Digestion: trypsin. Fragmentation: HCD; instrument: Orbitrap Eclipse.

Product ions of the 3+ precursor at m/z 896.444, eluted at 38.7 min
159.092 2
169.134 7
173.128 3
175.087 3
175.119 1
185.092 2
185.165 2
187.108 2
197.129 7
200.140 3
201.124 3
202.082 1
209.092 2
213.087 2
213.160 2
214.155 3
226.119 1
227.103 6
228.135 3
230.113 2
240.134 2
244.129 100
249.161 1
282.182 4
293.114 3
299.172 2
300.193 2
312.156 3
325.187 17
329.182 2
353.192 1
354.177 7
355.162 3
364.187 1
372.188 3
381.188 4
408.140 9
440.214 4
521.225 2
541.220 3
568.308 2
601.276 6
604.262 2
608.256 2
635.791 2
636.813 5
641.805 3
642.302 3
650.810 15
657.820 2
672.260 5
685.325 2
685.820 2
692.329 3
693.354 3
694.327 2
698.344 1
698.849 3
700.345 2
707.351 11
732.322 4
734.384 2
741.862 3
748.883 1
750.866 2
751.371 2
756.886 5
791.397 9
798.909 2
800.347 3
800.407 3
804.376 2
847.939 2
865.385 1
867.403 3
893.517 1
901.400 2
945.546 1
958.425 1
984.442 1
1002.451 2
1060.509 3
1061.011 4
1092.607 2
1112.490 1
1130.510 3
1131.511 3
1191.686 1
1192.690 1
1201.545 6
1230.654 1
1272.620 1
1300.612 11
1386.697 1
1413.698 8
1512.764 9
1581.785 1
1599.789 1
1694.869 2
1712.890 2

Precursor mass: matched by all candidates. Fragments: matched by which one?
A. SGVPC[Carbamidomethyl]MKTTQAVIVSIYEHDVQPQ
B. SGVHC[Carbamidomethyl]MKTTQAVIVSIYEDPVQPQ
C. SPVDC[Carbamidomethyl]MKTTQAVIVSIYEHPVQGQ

B; SGVHC[Carbamidomethyl]MKTTQAVIVSIYEDPVQPQ. Per candidate, the matched b and y ions number 3 for A, 22 for B and 1 for C.

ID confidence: 99%
Fragment ions: 169.134 internal PV-CO | 173.128 internal SI-CO | 185.092 internal DP-CO | 185.165 internal VI-CO | 187.108 internal VS | 197.129 internal PV | 200.140 internal VQ-CO | 201.124 internal SI | 213.087 internal DP | 213.160 internal VI | 226.119 b_3-H2O | 227.103 y_2-NH3 | 228.135 internal VQ | 230.113 internal TQ | 244.129 b_3 | 282.182 internal IVS-H2O | 293.114 internal YE | 299.172 internal QAV | 300.193 internal IVS | 312.156 internal DPV | 325.187 internal PVQ | 353.192 a_4 | 354.177 y_3-H2O | 355.162 y_3-NH3 | 364.187 internal SIY | 372.188 y_3 | 381.188 b_4 | 408.140 internal YED | 440.214 internal DPVQ | 521.225 internal C[Carbamidomethyl]MKT | 541.220 b_5 | 568.308 y_5 | 601.276 b_11 2+ | 641.805 b_12-H2O 2+ | 642.302 b_12-NH3 2+ | 650.810 b_12 2+ | 672.260 b_6 | 698.344 b_13-H2O 2+ | 707.351 b_13 2+ | 756.886 b_14 2+ | 791.397 b_15-H2O 2+ | 800.347 b_7 | 800.407 b_15 2+ | 847.939 b_16-H2O 2+ | 901.400 b_8 | 984.442 b_9-H2O | 1002.451 b_9 | 1060.509 b_19 2+ | 1061.011 b_19 2+ M+1 | 1112.490 b_10-H2O | 1130.510 b_10 | 1131.511 b_10 M+1 | 1201.545 b_11 | 1272.620 a_12 | 1300.612 b_12 | 1413.698 b_13 | 1512.764 b_14 | 1581.785 b_15-H2O | 1599.789 b_15 | 1694.869 b_16-H2O | 1712.890 b_16